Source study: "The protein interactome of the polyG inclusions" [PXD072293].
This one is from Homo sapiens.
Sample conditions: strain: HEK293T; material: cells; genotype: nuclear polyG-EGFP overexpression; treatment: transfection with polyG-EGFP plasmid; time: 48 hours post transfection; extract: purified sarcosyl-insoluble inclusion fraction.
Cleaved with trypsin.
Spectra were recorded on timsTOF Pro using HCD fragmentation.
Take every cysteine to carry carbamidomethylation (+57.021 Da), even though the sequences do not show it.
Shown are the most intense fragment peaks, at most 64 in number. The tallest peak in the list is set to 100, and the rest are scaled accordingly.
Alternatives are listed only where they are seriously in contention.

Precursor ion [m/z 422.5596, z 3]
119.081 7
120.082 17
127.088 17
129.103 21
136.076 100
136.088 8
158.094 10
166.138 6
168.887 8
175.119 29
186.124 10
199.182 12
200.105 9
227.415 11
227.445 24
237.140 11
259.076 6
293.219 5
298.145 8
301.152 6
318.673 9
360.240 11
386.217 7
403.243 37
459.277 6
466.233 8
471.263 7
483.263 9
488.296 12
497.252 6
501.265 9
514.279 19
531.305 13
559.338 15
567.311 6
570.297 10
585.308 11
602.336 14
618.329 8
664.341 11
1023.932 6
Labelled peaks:
  175.119 y1
  403.243 y3
  531.305 y4
  602.336 y5
  483.263 y8²⁺
  186.124 b2
  301.152 b3
  501.265 b5
  664.341 b6
  158.094 y1-NH3
  386.217 y3-NH3
  514.279 y4-NH3
  585.308 y5-NH3
  200.105 int. AQ
  136.076 imm(Y)
Rank 1: GKDSLYAQGK[Carbamyl]R 90%
Mods: carbamylation on K10
Calculated mass: 1264.6524 Da
Error: +3.6 ppm
Cleavages seen: 7 of 10
Source protein: Large ribosomal subunit protein eL42 (RPL36A, P83881)
Protein positions: 29-39
Protein's organism: Homo sapiens
Precursor neutral mass: 1264.657 Da
Order not shown by the fragments: G1-K2, S4-L5, G9-K10